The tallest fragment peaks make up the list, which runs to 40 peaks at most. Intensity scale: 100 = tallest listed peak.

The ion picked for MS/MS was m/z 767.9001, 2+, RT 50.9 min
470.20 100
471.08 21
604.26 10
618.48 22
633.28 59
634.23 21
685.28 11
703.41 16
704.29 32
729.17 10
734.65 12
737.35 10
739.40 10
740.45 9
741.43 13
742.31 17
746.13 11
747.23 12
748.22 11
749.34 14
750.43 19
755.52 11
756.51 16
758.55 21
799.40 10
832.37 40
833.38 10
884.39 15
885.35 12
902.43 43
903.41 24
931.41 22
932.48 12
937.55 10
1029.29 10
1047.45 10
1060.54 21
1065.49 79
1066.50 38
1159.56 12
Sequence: EFVVEVQAYPTPR
Reliability: very high, 99%
Elemental formula: C71H107N17O21; Monoisotopic mass: 1533.7827 Da; Precursor error: +1.9 ppm; Matched intensity: 70%; Bond coverage: 7 of 12; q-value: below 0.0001; Order not fixed by the main ion series: E1-V3, P10-R13
Fragment annotation:
470.20 100 y4
471.08 21 y4 M+1
604.26 10 b5
618.48 22 n/a
633.28 59 y5
634.23 21 y5 M+1
685.28 11 b6-H2O
703.41 16 b6 or y12++
704.29 32 y6
729.17 10 n/a
734.65 12 n/a
737.35 10 n/a
739.40 10 n/a
740.45 9 n/a
741.43 13 n/a
742.31 17 n/a
746.13 11 n/a
747.23 12 n/a
748.22 11 n/a
749.34 14 n/a
750.43 19 n/a
755.52 11 n/a
756.51 16 n/a
758.55 21 n/a
799.40 10 n/a
832.37 40 y7
833.38 10 y7 M+1
884.39 15 b8-H2O
885.35 12 n/a
902.43 43 b8
903.41 24 b8 M+1
931.41 22 y8
932.48 12 y8 M+1
937.55 10 n/a
1029.29 10 n/a
1047.45 10 b9-H2O
1060.54 21 y9
1065.49 79 b9
1066.50 38 b9 M+1
1159.56 12 y10

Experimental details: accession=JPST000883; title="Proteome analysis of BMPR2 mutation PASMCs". Sample: Mus musculus. Recorded for this sample: material: pulmonary artery smooth muscle cells; genotype: BMPR2 mutant, PERK conditional knockout; treatment: hypoxia. Protein cleavage by trypsin. The mass spectrometer was Orbitrap Fusion ETD. Fragment m/z values are accurate only to about 0.5.